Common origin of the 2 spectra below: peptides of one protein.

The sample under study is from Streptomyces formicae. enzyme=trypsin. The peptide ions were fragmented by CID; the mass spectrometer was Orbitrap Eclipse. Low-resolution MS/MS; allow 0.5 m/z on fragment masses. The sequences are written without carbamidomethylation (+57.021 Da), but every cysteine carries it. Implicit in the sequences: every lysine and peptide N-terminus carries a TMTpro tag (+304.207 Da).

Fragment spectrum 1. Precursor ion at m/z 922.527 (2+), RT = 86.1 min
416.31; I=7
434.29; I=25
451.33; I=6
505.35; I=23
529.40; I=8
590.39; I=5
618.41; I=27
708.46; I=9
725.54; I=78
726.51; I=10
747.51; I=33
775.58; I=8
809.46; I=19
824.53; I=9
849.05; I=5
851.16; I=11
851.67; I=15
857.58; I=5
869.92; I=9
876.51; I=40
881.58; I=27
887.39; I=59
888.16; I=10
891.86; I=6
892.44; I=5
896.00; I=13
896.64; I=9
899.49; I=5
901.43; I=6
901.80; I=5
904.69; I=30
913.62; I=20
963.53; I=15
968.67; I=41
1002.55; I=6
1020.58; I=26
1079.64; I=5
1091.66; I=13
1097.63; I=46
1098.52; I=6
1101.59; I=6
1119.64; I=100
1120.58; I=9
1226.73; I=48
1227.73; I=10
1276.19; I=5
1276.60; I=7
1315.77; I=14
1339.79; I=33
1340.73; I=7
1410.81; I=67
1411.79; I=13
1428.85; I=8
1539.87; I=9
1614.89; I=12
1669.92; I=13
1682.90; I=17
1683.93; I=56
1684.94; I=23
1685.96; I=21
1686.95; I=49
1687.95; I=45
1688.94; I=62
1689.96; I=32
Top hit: EALEESGVPVLGALR [0.99]
Peak labels: 416.31 (y4) | 434.29 (b1) | 505.35 (b2) | 529.40 (y5) | 590.39 (a3) | 618.41 (b3) | 708.46 (y7-NH3) | 725.54 (y7) | 726.51 (y7 M+1) | 747.51 (b4) | 824.53 (y8) | 876.51 (b5) | 881.58 (y9) | 913.62 (precursor-H2O 2+) | 963.53 (b6) | 968.67 (y10) | 1002.55 (b7-H2O) | 1020.58 (b7) | 1079.64 (y11-H2O) | 1091.66 (a8) | 1097.63 (y11) | 1098.52 (y11 M+1) | 1101.59 (b8-H2O) | 1119.64 (b8) | 1120.58 (b8 M+1) | 1226.73 (y12) | 1227.73 (y12 M+1) | 1315.77 (b10) | 1339.79 (y13) | 1340.73 (y13 M+1) | 1410.81 (y14) | 1411.79 (y14 M+1) | 1428.85 (b11) | 1669.92 (b14)

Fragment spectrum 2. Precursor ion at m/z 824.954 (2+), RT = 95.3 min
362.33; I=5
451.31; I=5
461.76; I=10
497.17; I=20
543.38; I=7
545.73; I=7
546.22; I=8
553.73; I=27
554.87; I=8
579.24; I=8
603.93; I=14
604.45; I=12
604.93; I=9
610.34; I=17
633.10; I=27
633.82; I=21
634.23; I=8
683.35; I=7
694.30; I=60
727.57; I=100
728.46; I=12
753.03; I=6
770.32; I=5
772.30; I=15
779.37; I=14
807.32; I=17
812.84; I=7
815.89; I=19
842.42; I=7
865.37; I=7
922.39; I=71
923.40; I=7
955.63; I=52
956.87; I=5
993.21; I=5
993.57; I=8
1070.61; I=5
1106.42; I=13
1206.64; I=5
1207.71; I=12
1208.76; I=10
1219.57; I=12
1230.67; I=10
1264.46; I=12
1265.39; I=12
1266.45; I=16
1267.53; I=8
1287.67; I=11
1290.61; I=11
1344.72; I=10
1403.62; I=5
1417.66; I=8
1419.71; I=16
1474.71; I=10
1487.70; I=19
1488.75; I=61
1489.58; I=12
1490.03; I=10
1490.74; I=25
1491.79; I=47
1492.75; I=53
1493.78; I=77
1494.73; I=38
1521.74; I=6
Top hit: GGCDLDALLALAR [0.99]
Peak labels: 362.33 (b1) | 543.38 (y5) | 579.24 (b3) | 694.30 (b4) | 727.57 (y7) | 728.46 (y7 M+1) | 779.37 (a5) | 807.32 (b5) | 815.89 (precursor-H2O 2+) | 842.42 (y8) | 922.39 (b6) | 923.40 (b6 M+1) | 955.63 (y9) | 993.57 (b7) | 1070.61 (y10) | 1106.42 (b8) | 1219.57 (b9) | 1230.67 (y11) | 1287.67 (y12) | 1290.61 (b10) | 1403.62 (b11) | 1474.71 (b12)

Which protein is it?
Hydrogenobyrinate a,c-diamide synthase (cobB, A0A291Q507).

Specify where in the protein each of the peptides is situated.
EALEESGVPVLGALR (164-178), GGCDLDALLALAR (215-227).

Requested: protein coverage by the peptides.
Coverage 6% (28/472 residues).